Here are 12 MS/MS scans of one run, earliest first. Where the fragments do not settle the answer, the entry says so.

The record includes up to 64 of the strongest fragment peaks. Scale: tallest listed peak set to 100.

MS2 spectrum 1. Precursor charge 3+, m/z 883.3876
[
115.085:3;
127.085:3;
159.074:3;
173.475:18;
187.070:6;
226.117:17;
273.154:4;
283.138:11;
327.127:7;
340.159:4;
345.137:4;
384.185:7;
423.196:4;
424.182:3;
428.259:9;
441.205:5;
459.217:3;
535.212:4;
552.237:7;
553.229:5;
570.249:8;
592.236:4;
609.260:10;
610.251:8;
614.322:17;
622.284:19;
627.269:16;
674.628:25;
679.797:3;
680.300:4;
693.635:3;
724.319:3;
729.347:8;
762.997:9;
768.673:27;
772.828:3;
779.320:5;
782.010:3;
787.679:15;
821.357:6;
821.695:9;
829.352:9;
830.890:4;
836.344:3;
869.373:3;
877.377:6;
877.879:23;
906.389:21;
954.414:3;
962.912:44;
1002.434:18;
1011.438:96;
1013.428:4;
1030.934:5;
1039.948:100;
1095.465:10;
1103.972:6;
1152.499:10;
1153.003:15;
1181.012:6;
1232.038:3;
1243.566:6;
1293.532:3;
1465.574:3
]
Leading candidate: GETGPQGPP[+15.9949]GPP[+15.9949]GEDGERGDDGEVGPR 70%
Peak identities:
a2+	159.074
b2+	187.070
int. PQ	226.117
int. GPQ	283.138
b4-H2O+	327.127
int. GPQG	340.159
b4+	345.137
int. TGPQ	384.185
b5-H2O+	424.182
y4+	428.259
b6-H2O+	552.237
b6+	570.249
b7-H2O+	609.260
y6+	614.322
y12++	622.284
b7+	627.269
y13++	679.797
y13++ M+1	680.300
b8+	724.319
y7+	729.347
y15++	772.828
y24+++	787.679
y25+++	821.357
y25+++ M+1	821.695
y16++	829.352
y17-NH3++	869.373
precursor-H2O+++	877.377
y17++	877.879
y18++	906.389
y19++	962.912
y20-H2O++	1002.434
y20++	1011.438
y21-H2O++	1030.934
y21++	1039.948
y22-NH3++	1095.465
y22++	1103.972
y23++	1152.499
y23++ M+1	1153.003
y24++	1181.012
y12+	1243.566

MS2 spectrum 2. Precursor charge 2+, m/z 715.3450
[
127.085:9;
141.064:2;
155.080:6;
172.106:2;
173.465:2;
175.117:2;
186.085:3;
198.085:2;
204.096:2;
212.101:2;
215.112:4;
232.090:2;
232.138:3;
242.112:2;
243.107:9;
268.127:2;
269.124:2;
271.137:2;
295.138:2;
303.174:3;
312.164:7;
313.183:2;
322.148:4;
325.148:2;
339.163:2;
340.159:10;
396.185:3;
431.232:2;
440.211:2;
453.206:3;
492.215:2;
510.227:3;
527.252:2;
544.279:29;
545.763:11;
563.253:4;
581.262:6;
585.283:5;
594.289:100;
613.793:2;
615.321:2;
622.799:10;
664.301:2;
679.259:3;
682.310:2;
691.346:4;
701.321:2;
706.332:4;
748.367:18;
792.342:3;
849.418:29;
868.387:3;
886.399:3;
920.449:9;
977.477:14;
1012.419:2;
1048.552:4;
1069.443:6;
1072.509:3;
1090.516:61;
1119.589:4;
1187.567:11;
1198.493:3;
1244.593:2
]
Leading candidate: GGAGPP[+15.9949]GATGFP[+15.9949]GAAGR 90%
Mods: oxidation on P6 and oxidation on P12 | Molecular formula: C60H92N20O21 | Residues the ladder does not order: G1-A3, G13-A14
Peak identities:
int. GP-CO	127.085
int. GP	155.080
y1+	175.117
b3+	186.085
y2-NH3+	215.112
y2+	232.138
int. P[+15.9949]GA	242.112
b4+	243.107
int. GPP[+15.9949]	268.127
y3+	303.174
a5+	312.164
b5-H2O+	322.148
int. GPP[+15.9949]G	325.148
int. AGPP[+15.9949]	339.163
b5+	340.159
y5+	431.232
int. PP[+15.9949]GAT	440.211
b6+	453.206
b7-H2O+	492.215
b7+	510.227
y6-NH3+	527.252
y6+	544.279
y12++	545.763
b8-H2O+	563.253
b8+	581.262
y13-H2O++	585.283
y13++	594.289
y14-H2O++	613.793
y14++	622.799
b9-H2O+	664.301
b9+	682.310
y7+	691.346
precursor-H2O++	706.332
y8+	748.367
y9+	849.418
b11-H2O+	868.387
b11+	886.399
y10+	920.449
y11+	977.477
y12-H2O+	1072.509
y12+	1090.516
y13+	1187.567
y14+	1244.593

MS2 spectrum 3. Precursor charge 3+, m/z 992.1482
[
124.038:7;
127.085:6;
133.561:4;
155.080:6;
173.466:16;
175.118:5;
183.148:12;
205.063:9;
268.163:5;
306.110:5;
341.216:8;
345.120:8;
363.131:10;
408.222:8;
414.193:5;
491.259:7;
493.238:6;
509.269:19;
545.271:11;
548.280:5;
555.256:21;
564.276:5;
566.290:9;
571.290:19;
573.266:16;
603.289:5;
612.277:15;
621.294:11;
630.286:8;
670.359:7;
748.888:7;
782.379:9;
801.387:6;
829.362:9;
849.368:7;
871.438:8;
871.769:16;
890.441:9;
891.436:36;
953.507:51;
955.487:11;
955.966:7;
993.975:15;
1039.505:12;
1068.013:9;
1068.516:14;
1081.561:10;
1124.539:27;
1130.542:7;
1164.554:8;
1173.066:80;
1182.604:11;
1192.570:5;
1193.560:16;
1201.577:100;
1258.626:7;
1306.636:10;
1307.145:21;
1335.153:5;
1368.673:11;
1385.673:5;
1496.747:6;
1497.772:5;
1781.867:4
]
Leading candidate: GM[+15.9949]TGPIGPP[+15.9949]GPAGAP[+15.9949]GDKGETGAP[+15.9949]GLVGPNGAR 75%
Peak identities:
int. GP-CO	127.085
int. GP	155.080
y1+	175.118
b2+	205.063
int. GPI	268.163
b3+	306.110
b4-H2O+	345.120
b4+	363.131
int. P[+15.9949]GDK	414.193
int. PP[+15.9949]GPAG	493.238
b6-CH4SO+	509.269
a6+	545.271
b6-H2O+	555.256
b7-CH4SO+	566.290
y6+	571.290
b6+	573.266
b7-H2O+	612.277
b7+	630.286
y7+	670.359
y16++	748.888
y30+++	890.441
y19++	891.436
y10+	953.507
y23++	1039.505
y24++	1068.013
y24++ M+1	1068.516
y12+	1081.561
y25++	1124.539
y26-NH3++	1164.554
y26++	1173.066
y13+	1182.604
y27-H2O++	1192.570
b14+	1193.560
y27++	1201.577
y29++	1306.636
y29++ M+1	1307.145
y30++	1335.153
y15+	1368.673
y31++	1385.673
y19+	1781.867

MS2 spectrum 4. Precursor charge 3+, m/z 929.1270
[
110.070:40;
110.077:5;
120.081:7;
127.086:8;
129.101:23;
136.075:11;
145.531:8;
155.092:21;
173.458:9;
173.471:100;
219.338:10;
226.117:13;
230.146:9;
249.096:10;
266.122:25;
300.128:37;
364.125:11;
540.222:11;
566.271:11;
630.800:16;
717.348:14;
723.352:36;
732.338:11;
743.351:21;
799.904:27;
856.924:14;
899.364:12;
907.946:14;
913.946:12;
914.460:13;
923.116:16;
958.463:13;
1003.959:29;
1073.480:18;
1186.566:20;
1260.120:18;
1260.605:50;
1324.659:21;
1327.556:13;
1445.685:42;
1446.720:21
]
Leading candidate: HQSELRPGEPEPQILDYQTQQYK with an M+1 precursor 90%
Mods: none | Molecular formula: C122H186N34O41 | Residues the ladder does not order: H1-Q2, S3-P10, P12-Q13, Y17-K23
Peak identities:
Imm-H	110.070
y1-H2O+	129.101
Imm-Y	136.075
b2-NH3+	249.096
b2+	266.122
b10++	566.271
b11++	630.800
b13++	743.351
b14++	799.904
b16++	913.946
precursor-NH3+++	923.116
y7+	958.463
y8+	1073.480
y9+	1186.566
y21++	1260.120
b11+	1260.605

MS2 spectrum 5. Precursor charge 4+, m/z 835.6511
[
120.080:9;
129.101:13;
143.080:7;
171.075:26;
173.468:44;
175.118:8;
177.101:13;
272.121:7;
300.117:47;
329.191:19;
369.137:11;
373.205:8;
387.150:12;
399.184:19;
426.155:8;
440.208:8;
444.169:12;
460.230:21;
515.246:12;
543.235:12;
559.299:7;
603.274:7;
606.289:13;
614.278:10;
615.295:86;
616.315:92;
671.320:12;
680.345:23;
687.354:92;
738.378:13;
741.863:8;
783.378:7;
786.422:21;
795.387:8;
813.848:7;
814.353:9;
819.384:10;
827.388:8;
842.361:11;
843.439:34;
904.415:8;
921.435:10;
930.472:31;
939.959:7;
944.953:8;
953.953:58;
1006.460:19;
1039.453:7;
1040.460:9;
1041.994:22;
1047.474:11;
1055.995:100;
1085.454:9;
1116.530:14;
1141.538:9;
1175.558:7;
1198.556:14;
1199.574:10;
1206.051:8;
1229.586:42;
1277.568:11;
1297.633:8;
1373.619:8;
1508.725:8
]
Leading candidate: GFP[+15.9949]GLDGAKGDTGP[+15.9949]AGPKGEP[+15.9949]GVP[+15.9949]GESGVAGVMGPR 30%; GFP[+15.9949]GLDGAKGDTGPAGP[+15.9949]KGEP[+15.9949]GVP[+15.9949]GESGVAGVMGPR 10%
The peaks do not settle the modification site.
Peak identities (top candidate):
Imm-F	120.080
int. P[+15.9949]G-CO	143.080
int. P[+15.9949]G	171.075
y1+	175.118
a2+	177.101
int. TGP[+15.9949]	272.121
int. GEP[+15.9949]	300.117
y3+	329.191
int. DTGP[+15.9949]	387.150
int. P[+15.9949]GLD	399.184
int. P[+15.9949]GVP[+15.9949]G	440.208
int. P[+15.9949]GESG	444.169
y4+	460.230
int. P[+15.9949]GESGV	543.235
y5+	559.299
b6+	603.274
y13-H2O++	606.289
y13++	615.295
y6+	616.315
b22+++	671.320
y7+	687.354
y8+	786.422
b18-H2O++	819.384
y9+	843.439
b20++	921.435
y10+	930.472
b22++	1006.460
b23-NH3++	1047.474
b23++	1055.995
y12+	1116.530
y13+	1229.586
b28++	1277.568
b15+	1373.619

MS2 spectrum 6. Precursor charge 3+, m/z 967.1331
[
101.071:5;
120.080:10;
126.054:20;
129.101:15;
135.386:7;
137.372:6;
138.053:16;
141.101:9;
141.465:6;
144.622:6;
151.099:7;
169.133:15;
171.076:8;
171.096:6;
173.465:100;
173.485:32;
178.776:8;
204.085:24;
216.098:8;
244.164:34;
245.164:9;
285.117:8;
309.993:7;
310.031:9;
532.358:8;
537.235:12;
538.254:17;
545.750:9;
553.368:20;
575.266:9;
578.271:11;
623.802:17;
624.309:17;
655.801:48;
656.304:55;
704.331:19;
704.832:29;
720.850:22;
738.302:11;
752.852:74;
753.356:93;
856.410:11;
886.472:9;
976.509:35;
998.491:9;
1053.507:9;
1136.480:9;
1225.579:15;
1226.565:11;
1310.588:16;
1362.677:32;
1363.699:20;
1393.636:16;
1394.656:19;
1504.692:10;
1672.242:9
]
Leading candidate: TGPVASASGGAPSGGAPAPPPP[+15.9949]GPPPPMDFDK with an M+2 precursor 40%; TGPVASASGGAPSGGAPAPPPPGPPPPM[+15.9949]DFDK with an M+2 precursor 5%
The peaks do not settle the modification site.
Peak identities (top candidate):
Imm-F	120.080
y1-H2O+	129.101
y12++	655.801
y12++ M+1	656.304
y13++	704.331
y13++ M+1	704.832
y14++	752.852
y14++ M+1	753.356
b11+	856.410
b16+	1225.579
y12+	1310.588
b18+	1393.636
y14+	1504.692

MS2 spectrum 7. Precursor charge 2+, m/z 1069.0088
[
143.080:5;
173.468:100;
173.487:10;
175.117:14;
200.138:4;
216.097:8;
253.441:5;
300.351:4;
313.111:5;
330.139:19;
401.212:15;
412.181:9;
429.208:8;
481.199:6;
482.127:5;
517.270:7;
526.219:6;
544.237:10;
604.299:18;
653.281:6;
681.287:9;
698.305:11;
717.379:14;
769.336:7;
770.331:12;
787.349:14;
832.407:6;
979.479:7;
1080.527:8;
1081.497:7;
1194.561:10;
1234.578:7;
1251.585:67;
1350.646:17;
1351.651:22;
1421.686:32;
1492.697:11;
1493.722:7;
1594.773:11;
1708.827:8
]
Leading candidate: [+57.0215]-GTGGVDTAAVGNTFDISNLDR 60%
Peak identities:
int. AA	143.080
y1+	175.117
b2+	216.097
b4+	330.139
a5+	401.212
b5+	429.208
y4+	517.270
b6-H2O+	526.219
b6+	544.237
y5+	604.299
b8-H2O+	698.305
y6+	717.379
b9-H2O+	769.336
b9+	787.349
y7+	832.407
y8+	979.479
y9+	1080.527
y10+	1194.561
y11-NH3+	1234.578
y11+	1251.585
y12+	1350.646
y12+ M+1	1351.651
y13+	1421.686
y14+	1492.697
y16+	1708.827

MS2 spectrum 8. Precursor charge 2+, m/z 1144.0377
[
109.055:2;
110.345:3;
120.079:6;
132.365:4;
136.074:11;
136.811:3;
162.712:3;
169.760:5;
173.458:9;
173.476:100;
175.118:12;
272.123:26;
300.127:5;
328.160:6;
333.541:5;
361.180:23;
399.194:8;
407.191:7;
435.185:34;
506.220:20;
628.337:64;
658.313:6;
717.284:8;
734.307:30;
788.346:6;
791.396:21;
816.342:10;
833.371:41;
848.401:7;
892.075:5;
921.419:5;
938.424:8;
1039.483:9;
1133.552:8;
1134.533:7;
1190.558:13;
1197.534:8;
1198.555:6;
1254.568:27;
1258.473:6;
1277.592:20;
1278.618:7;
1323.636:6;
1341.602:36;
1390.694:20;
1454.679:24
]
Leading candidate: [+43.0058]-DLYANNVLSGGTTM[+15.9949]YPGIADR 85%
Mods: carbamylation on the N-terminus and oxidation on M14 | Molecular formula: C97H151N27O35S | Residues the ladder does not order: D1-L2, G11-T12, P16-I18, A19-D20
Peak identities:
Imm-Y	136.074
y1+	175.118
b2+	272.123
int. ANN	300.127
int. NNV	328.160
y3+	361.180
int. ANNV	399.194
a3+	407.191
b3+	435.185
b4+	506.220
y6+	628.337
b6-NH3+	717.284
b6+	734.307
y7+	791.396
b7-NH3+	816.342
b7+	833.371
y8-NH3+	921.419
y8+	938.424
y9+	1039.483
y11-CH4SO+	1133.552
y11+	1197.534
y12+	1254.568
y13+	1341.602
y14-CH4SO+	1390.694
y14+	1454.679

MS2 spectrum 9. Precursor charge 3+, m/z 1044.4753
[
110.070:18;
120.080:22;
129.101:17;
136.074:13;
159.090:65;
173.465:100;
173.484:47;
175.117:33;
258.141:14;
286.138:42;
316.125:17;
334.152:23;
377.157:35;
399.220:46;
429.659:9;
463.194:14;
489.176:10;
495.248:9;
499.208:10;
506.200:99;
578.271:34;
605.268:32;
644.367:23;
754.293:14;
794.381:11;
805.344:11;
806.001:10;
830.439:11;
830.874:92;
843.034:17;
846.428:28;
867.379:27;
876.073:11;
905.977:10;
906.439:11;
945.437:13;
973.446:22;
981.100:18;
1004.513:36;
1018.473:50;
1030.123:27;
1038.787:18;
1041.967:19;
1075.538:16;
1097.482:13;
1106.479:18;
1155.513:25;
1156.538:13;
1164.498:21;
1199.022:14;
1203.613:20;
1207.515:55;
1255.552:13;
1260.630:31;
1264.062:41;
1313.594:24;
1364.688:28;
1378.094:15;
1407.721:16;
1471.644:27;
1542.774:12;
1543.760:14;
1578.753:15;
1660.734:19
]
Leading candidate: [+43.0058]-FWEVISDEHGIDPTGSYHGDSDLQLDR 50%
Peak identities:
Imm-H	110.070
Imm-F	120.080
Imm-Y	136.074
Imm-W	159.090
y1+	175.117
int. GID	286.138
int. WE	316.125
b2+	377.157
b3+	506.200
y10++	578.271
b4+	605.268
y5+	644.367
y15++	830.874
y7+	846.428
y18++	973.446
y26+++	981.100
y9+	1018.473
precursor-NH3+++	1038.787
y19++	1041.967
y20-H2O++	1097.482
y20++	1106.479
y22++	1207.515
y23-NH3++	1255.552
y23++	1264.062
y24++	1313.594
b12+	1471.644
y15+	1660.734

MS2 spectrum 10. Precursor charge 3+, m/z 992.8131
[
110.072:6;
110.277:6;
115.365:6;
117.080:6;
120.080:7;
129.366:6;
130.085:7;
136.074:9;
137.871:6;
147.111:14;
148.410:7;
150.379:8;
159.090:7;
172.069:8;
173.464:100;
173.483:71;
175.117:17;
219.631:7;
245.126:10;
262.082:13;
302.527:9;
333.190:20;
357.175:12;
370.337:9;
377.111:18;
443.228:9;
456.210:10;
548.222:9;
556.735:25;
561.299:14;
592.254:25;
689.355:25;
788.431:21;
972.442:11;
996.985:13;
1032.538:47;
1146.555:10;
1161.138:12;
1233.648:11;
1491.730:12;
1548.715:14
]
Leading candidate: NM[+15.9949]DPLNDNVTALLNNSSNPFVQDLWK with an M+1 precursor 90%
Mods: oxidation on M2 | Molecular formula: C129H199N35O44S | Residues the ladder does not order: N1-M2, P4-L13, N14-N18, P19-F20, D23-L24
Peak identities:
Imm-F	120.080
y1-NH3+	130.085
y1+	147.111
Imm-W	159.090
b2+	262.082
y2+	333.190
int. QDL	357.175
b3+	377.111
y4+	561.299
y5+	689.355
y6+	788.431
y8+	1032.538
y13+	1548.715

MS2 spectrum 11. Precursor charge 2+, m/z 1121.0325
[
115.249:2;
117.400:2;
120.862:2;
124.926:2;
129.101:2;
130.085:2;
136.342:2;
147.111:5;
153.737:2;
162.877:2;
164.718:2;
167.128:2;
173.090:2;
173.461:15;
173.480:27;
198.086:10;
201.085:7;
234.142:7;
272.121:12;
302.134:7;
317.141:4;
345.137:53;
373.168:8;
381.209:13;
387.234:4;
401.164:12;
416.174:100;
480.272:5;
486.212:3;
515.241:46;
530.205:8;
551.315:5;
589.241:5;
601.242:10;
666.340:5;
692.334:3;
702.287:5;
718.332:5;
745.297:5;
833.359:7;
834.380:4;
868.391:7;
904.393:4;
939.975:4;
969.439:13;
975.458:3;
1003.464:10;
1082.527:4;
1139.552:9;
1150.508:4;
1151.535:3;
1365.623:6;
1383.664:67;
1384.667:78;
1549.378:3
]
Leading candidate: [+43.0058]-TAEAVDDIPFGITSDDAVFSK 90%
Mods: carbamylation on the N-terminus | Molecular formula: C98H149N23O37 | Residues the ladder does not order: T1-E3, P9-F10, S14-D15
Peak identities:
y1-H2O+	129.101
y1-NH3+	130.085
y1+	147.111
int. AE-CO	173.090
b2-H2O+	198.086
int. AE	201.085
y2+	234.142
int. AEA	272.121
a3+	317.141
b3+	345.137
y3+	381.209
int. AVDD	401.164
b4+	416.174
y4+	480.272
b5+	515.241
y5+	551.315
y6+	666.340
y13++	692.334
b7+	745.297
y8+	868.391
y9+	969.439
y10+	1082.527
y11+	1139.552
y13+	1383.664
y13+ M+1	1384.667

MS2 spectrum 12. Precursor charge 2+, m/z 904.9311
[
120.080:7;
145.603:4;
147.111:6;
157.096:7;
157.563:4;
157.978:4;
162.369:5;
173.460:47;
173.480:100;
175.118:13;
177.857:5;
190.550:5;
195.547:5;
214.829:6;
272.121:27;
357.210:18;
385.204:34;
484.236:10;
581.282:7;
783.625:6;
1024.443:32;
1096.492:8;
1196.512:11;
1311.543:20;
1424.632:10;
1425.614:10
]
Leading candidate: [+43.0058]-LDILDTAGQEEFGAMR 40%
Peak identities:
Imm-F	120.080
b1+	157.096
y1+	175.118
b2+	272.121
a3+	357.210
b3+	385.204
y5+	581.282
y9+	1024.443
y11+	1196.512
y12+	1311.543
y13+	1424.632

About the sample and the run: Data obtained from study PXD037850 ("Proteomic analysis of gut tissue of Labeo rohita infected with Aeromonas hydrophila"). The sample material stems from Labeo rohita. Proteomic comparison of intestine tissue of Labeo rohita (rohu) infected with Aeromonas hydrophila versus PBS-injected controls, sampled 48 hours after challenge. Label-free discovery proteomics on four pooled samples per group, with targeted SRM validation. SDS lysis, FASP trypsin digestion, C18 tip cleanup; 1 ug peptides on Easy-nLC 1200 with Orbitrap Fusion, 120 min gradient, DDA, label-free quantification. Experimental condition: material: intestine tissue; treatment: vehicle (PBS injection); time: 48 hours post infection. Proteins were proteolysed with trypsin. The fragmentation method was HCD, and the measurements were made on Orbitrap Fusion.